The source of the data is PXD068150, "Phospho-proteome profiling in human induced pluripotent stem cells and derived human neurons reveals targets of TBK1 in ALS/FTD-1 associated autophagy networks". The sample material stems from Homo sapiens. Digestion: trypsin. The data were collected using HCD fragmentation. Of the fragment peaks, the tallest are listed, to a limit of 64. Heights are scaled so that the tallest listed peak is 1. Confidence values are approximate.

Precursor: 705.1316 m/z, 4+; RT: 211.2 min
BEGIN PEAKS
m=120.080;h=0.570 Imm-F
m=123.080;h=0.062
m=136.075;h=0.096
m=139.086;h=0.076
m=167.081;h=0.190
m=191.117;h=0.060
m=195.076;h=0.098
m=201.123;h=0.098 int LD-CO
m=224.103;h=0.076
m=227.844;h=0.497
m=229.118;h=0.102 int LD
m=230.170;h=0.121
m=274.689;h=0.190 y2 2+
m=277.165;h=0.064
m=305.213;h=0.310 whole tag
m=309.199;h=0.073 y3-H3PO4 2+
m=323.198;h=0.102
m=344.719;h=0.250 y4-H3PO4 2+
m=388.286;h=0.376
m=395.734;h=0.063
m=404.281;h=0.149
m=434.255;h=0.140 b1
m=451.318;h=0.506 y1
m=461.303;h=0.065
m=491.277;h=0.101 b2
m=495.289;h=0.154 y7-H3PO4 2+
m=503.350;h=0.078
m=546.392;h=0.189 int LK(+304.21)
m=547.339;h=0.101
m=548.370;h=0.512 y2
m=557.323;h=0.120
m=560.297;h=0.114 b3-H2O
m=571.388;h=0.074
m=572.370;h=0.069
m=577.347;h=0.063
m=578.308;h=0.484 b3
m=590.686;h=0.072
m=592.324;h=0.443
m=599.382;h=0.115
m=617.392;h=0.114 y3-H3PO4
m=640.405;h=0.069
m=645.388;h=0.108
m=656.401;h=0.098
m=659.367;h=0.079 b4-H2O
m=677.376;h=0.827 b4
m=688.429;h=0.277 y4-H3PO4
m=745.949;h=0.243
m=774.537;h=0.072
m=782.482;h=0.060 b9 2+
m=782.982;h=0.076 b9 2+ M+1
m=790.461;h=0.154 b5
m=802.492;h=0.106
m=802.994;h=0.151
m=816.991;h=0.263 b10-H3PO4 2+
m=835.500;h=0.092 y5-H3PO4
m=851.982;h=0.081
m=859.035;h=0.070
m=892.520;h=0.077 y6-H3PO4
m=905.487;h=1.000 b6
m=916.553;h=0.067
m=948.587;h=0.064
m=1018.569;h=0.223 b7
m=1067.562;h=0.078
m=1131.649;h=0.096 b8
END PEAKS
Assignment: (+304.21)-EGSVLDILK(+304.21)S(+79.97)PGFAS(+79.97)PK(+304.21)
Confidence in the match: high
Molecular formula: C103[13C]21H206N22[15N]6O40P2; Species: Homo sapiens; Measured neutral mass: 2816.497 Da; Order not fixed by the main ion series: S10-S15